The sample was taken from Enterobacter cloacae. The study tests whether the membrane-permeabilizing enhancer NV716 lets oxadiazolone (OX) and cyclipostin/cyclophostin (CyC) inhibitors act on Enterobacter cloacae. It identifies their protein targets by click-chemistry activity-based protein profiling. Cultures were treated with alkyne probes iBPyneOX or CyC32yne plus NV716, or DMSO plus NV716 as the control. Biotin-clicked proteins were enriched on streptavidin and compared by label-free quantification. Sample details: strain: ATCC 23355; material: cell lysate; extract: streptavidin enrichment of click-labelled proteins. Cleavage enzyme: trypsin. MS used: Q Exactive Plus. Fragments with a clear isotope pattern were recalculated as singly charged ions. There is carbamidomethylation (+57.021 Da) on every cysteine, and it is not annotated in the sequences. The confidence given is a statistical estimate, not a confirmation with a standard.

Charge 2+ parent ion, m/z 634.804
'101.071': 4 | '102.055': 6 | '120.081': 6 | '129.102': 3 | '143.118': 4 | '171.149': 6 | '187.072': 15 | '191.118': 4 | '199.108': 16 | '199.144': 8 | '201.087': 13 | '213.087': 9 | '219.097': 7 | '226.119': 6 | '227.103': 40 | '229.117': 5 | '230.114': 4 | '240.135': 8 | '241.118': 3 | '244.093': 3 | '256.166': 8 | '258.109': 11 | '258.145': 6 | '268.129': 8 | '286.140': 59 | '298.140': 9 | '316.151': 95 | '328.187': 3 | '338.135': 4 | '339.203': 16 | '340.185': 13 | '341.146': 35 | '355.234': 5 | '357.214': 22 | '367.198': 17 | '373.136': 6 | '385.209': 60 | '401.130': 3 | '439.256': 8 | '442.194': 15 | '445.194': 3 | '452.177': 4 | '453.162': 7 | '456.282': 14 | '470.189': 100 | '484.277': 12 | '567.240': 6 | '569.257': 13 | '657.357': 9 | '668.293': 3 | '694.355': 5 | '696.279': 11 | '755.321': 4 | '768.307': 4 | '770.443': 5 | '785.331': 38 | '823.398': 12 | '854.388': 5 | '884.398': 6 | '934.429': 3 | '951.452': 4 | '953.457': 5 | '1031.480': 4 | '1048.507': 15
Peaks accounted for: y2+ +EA = 219.097, y3+ +P = 316.151, y4+ +E = 445.194, y7+ +PDQ = 785.331, y8+ +V = 884.398, b2+ +EG = 187.072, b3+ +V = 286.140, b4+ +V = 385.209, b5+ +V = 484.277, b9+ = 953.457, y2-H2O+ = 201.087, y3-H2O+ = 298.140, y7-NH3+ = 768.307, b3-H2O+ = 268.129, b4-H2O+ = 367.198, a1+ = 102.055, a3+ = 258.145, a4+ = 357.214, a5+ = 456.282, int. VV-CO = 171.149, int. EP-CO = 199.108, int. VV = 199.144, int. PD = 213.087, int. EP = 227.103, int. QE-CO = 230.114, int. DQ = 244.093, int. GVV = 256.166, int. QE = 258.109, int. PDQ = 341.146, int. GVVV = 355.234, int. DQE = 373.136, int. PDQE = 470.189, int. PDQEP = 567.240, int. PDQEPE = 696.279, imm(Q) = 101.071
Match: EGVVVPDQEPEA
Assignment confidence: high, 99%
Alternative assignments: none close
Modified residues: none
Calculated mass: 1267.5932 Da
Bond coverage: 7 of 11
Residues the ladder does not order: E1-G2, P6-Q8, E11-A12